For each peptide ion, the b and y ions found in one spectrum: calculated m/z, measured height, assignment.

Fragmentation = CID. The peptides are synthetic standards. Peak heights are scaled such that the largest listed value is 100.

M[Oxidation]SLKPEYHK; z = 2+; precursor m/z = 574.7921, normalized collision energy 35
-----
mz:235.075 int:27 <b2+>
mz:284.172 int:13 <y2+>
mz:337.169 int:2 <y5++>
mz:348.159 int:39 <b3+>
mz:351.678 int:1 <b6++>
mz:401.216 int:2 <y6++>
mz:447.235 int:55 <y3+>
mz:457.758 int:3 <y7++>
mz:476.254 int:4 <b4+>
mz:501.274 int:1 <y8++>
mz:501.739 int:85 <b8++>
mz:673.330 int:100 <y5+>
mz:702.349 int:55 <b6+>
mz:801.425 int:42 <y6+>
mz:865.412 int:35 <b7+>
mz:914.509 int:12 <y7+>
mz:1001.541 int:2 <y8+>
mz:1002.471 int:47 <b8+>
-----

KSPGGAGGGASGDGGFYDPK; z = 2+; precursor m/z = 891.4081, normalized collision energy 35
-----
mz:313.187 int:1 <b3+>
mz:359.193 int:1 <y3+>
mz:370.208 int:1 <b4+>
mz:414.204 int:1 <b11++>
mz:427.230 int:1 <b5+>
mz:498.267 int:1 <b6+>
mz:522.256 int:1 <y4+>
mz:555.289 int:1 <b7+>
mz:612.310 int:1 <b8+>
mz:614.267 int:1 <y13++>
mz:630.784 int:1 <b16++>
mz:642.778 int:1 <y14++>
mz:669.324 int:1 <y5+>
mz:669.331 int:1 <b9+>
mz:706.807 int:1 <y16++>
mz:712.315 int:1 <b17++>
mz:726.346 int:1 <y6+>
mz:735.318 int:1 <y17++>
mz:740.369 int:2 <b10+>
mz:769.829 int:4 <b18++>
mz:783.367 int:41 <y7+>
mz:783.845 int:41 <y18++>
mz:818.355 int:2 <b19++>
mz:827.361 int:24 <y19++>
mz:827.401 int:24 <b11+>
mz:884.422 int:1 <b12+>
mz:898.394 int:1 <y8+>
mz:955.416 int:3 <y9+>
mz:999.449 int:19 <b13+>
mz:1042.448 int:4 <y10+>
mz:1056.470 int:1 <b14+>
mz:1113.485 int:2 <y11+>
mz:1113.492 int:2 <b15+>
mz:1170.506 int:2 <y12+>
mz:1227.528 int:3 <y13+>
mz:1260.560 int:1 <b16+>
mz:1284.549 int:3 <y14+>
mz:1355.586 int:1 <y15+>
mz:1412.608 int:1 <y16+>
mz:1423.624 int:3 <b17+>
mz:1469.629 int:1 <y17+>
mz:1538.651 int:100 <b18+>
mz:1566.682 int:2 <y18+>
mz:1635.703 int:1 <b19+>
mz:1653.714 int:1 <y19+>
-----

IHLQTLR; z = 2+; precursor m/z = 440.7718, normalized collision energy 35
-----
mz:175.119 int:3 <y1+>
mz:251.150 int:51 <b2+>
mz:259.158 int:1 <y4++>
mz:288.203 int:1 <y2+>
mz:297.174 int:1 <b5++>
mz:315.700 int:1 <y5++>
mz:353.716 int:1 <b6++>
mz:364.234 int:16 <b3+>
mz:384.230 int:69 <y6++>
mz:389.251 int:6 <y3+>
mz:492.293 int:2 <b4+>
mz:517.309 int:21 <y4+>
mz:593.341 int:1 <b5+>
mz:630.393 int:100 <y5+>
mz:706.425 int:3 <b6+>
mz:767.452 int:1 <y6+>
-----

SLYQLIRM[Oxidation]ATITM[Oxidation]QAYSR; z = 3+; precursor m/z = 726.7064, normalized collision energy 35
-----
mz:213.111 int:1 <y3++>
mz:248.629 int:2 <y4++>
mz:262.151 int:21 <y2+>
mz:364.187 int:2 <b3+>
mz:386.176 int:5 <y6++>
mz:425.214 int:63 <y3+>
mz:436.700 int:27 <y7++>
mz:437.761 int:4 <b7++>
mz:492.245 int:6 <b4+>
mz:493.242 int:16 <y8++>
mz:496.251 int:42 <y4+>
mz:511.279 int:18 <b8++>
mz:543.766 int:6 <y9++>
mz:546.797 int:20 <b9++>
mz:579.285 int:11 <y10++>
mz:597.321 int:57 <b10++>
mz:605.329 int:14 <b5+>
mz:624.310 int:48 <y5+>
mz:704.387 int:64 <b12++>
mz:718.413 int:46 <b6+>
mz:771.345 int:39 <y6+>
mz:777.905 int:8 <b13++>
mz:787.395 int:10 <y13++>
mz:841.934 int:7 <b14++>
mz:843.937 int:5 <y14++>
mz:872.393 int:100 <y7+>
mz:874.515 int:16 <b7+>
mz:877.452 int:99 <b15++>
mz:958.984 int:45 <b16++>
mz:985.477 int:34 <y8+>
mz:989.498 int:12 <y16++>
mz:1002.500 int:14 <b17++>
mz:1021.550 int:2 <b8+>
mz:1046.040 int:4 <y17++>
mz:1086.525 int:14 <y9+>
mz:1092.587 int:7 <b9+>
mz:1157.562 int:3 <y10+>
mz:1193.635 int:16 <b10+>
mz:1304.597 int:2 <y11+>
mz:1306.719 int:58 <b11+>
mz:1407.766 int:2 <b12+>
mz:1554.802 int:1 <b13+>
mz:1753.898 int:1 <b15+>
-----

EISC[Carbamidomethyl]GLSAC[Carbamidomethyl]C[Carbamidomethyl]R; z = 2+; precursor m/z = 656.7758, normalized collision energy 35
-----
mz:243.134 int:4 <b2+>
mz:327.128 int:1 <y5++>
mz:330.166 int:3 <b3+>
mz:335.150 int:20 <y2+>
mz:412.181 int:1 <y7++>
mz:490.197 int:2 <b4+>
mz:492.196 int:25 <y8++>
mz:495.180 int:62 <y3+>
mz:535.712 int:100 <y9++>
mz:547.218 int:5 <b5+>
mz:566.217 int:64 <y4+>
mz:592.254 int:4 <y10++>
mz:653.249 int:11 <y5+>
mz:747.334 int:10 <b7+>
mz:766.333 int:19 <y6+>
mz:818.371 int:10 <b8+>
mz:823.355 int:56 <y7+>
mz:978.402 int:3 <b9+>
mz:983.386 int:17 <y8+>
mz:1070.418 int:37 <y9+>
mz:1138.433 int:3 <b10+>
mz:1183.502 int:1 <y10+>
-----

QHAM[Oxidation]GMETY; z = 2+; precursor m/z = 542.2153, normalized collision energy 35
-----
mz:182.081 int:44 <y1+>
mz:242.602 int:1 <b4++>
mz:266.125 int:3 <b2+>
mz:271.113 int:1 <b5++>
mz:283.129 int:58 <y2+>
mz:337.162 int:6 <b3+>
mz:412.171 int:16 <y3+>
mz:451.678 int:100 <b8++>
mz:478.186 int:1 <y8++>
mz:484.197 int:12 <b4+>
mz:541.219 int:1 <b5+>
mz:543.212 int:1 <y4+>
mz:600.233 int:6 <y5+>
mz:672.259 int:47 <b6+>
mz:747.269 int:4 <y6+>
mz:801.302 int:68 <b7+>
mz:818.306 int:5 <y7+>
mz:902.349 int:73 <b8+>
mz:955.365 int:1 <y8+>
-----

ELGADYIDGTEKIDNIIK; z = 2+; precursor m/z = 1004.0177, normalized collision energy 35
-----
mz:300.155 int:1 <b3+>
mz:371.193 int:1 <b4+>
mz:373.281 int:2 <y3+>
mz:486.219 int:3 <b5+>
mz:487.324 int:22 <y4+>
mz:537.314 int:1 <y9++>
mz:565.824 int:3 <y10++>
mz:602.351 int:10 <y5+>
mz:623.338 int:1 <y11++>
mz:649.283 int:9 <b6+>
mz:679.880 int:3 <y12++>
mz:703.346 int:1 <b13++>
mz:715.435 int:11 <y6+>
mz:761.412 int:50 <y13++>
mz:762.367 int:14 <b7+>
mz:817.881 int:3 <b15++>
mz:818.925 int:15 <y14++>
mz:843.530 int:15 <y7+>
mz:854.444 int:7 <y15++>
mz:874.423 int:15 <b16++>
mz:877.394 int:23 <b8+>
mz:882.954 int:34 <y16++>
mz:930.965 int:5 <b17++>
mz:934.415 int:2 <b9+>
mz:939.496 int:19 <y17++>
mz:972.572 int:44 <y8+>
mz:1035.463 int:3 <b10+>
mz:1073.620 int:5 <y9+>
mz:1130.642 int:100 <y10+>
mz:1164.505 int:5 <b11+>
mz:1245.668 int:44 <y11+>
mz:1292.600 int:3 <b12+>
mz:1358.753 int:19 <y12+>
mz:1405.685 int:8 <b13+>
mz:1520.712 int:18 <b14+>
mz:1521.816 int:27 <y13+>
mz:1634.754 int:2 <b15+>
mz:1636.843 int:6 <y14+>
mz:1707.880 int:1 <y15+>
mz:1747.839 int:5 <b16+>
mz:1764.901 int:1 <y16+>
mz:1860.923 int:6 <b17+>
-----

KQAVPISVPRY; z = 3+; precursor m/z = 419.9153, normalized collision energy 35
-----
mz:129.084 int:1 <b2++>
mz:182.081 int:2 <y1+>
mz:214.137 int:1 <b4++>
mz:218.121 int:8 <y3++>
mz:257.161 int:1 <b2+>
mz:262.663 int:27 <b5++>
mz:267.655 int:5 <y4++>
mz:311.171 int:8 <y5++>
mz:319.205 int:8 <b6++>
mz:328.198 int:1 <b3+>
mz:338.182 int:1 <y2+>
mz:362.721 int:11 <b7++>
mz:367.713 int:1 <y6++>
mz:412.255 int:1 <b8++>
mz:427.266 int:21 <b4+>
mz:435.235 int:100 <y3+>
mz:460.782 int:1 <b9++>
mz:465.774 int:1 <y8++>
mz:501.293 int:1 <y9++>
mz:524.319 int:17 <b5+>
mz:534.303 int:10 <y4+>
mz:538.832 int:3 <b10++>
mz:565.322 int:1 <y10++>
mz:621.336 int:52 <y5+>
mz:637.403 int:13 <b6+>
mz:724.435 int:9 <b7+>
mz:734.420 int:1 <y6+>
mz:823.504 int:3 <b8+>
mz:831.472 int:1 <y7+>
mz:920.556 int:1 <b9+>
mz:930.541 int:1 <y8+>
-----